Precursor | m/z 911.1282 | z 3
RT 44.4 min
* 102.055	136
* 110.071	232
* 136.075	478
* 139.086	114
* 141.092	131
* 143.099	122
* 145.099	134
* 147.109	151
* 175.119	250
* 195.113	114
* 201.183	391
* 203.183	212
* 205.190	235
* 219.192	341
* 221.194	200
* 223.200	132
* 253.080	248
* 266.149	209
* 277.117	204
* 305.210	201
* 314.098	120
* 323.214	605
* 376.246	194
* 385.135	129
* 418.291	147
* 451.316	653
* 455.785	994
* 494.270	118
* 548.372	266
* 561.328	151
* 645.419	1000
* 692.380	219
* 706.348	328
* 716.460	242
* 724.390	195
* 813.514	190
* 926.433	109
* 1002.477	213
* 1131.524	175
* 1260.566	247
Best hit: (+304.21)-AANYYDEEVGEFEPPAPPK(+304.21)
Estimated confidence: confident
Other possibilities: n/a
PTMs: an iTRAQ 8-plex tag on the N-terminus and an iTRAQ 8-plex tag on K19; Elemental formula: C111[13C]14H183N27[15N]2O39; Calculated mass: 2730.3638 Da; Matched intensity: 61%; Bonds covered: 12 of 18; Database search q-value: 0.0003; Protein: NADH dehydrogenase [ubiquinone] 1 alpha subcomplex subunit 9, mitochondrial (C7M84_011273, A0A3R7NYM0); Organism: Penaeus vannamei
Peak assignments:
645.419  y3
455.785  y6^2
451.316  y1
323.214  y3^2
136.075  Y immonium
548.372  y2
1260.566  b8
716.460  y4
1002.477  b6
266.149  int. PPA
277.117  int. EF
305.210  cleaved tag
724.390  b4
376.246  b1
813.514  y5
1131.524  b7
561.328  b3
102.055  E immonium
195.113  int. PP

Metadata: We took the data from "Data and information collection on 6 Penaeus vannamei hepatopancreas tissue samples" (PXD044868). Source organism: Penaeus vannamei. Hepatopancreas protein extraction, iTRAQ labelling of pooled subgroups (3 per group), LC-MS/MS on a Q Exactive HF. Recorded for this sample: material: hepatopancreas; treatment: white spot syndrome virus infection; time: 12 h post infection. The peptides result from digestion with trypsin. Spectra from Q Exactive HF.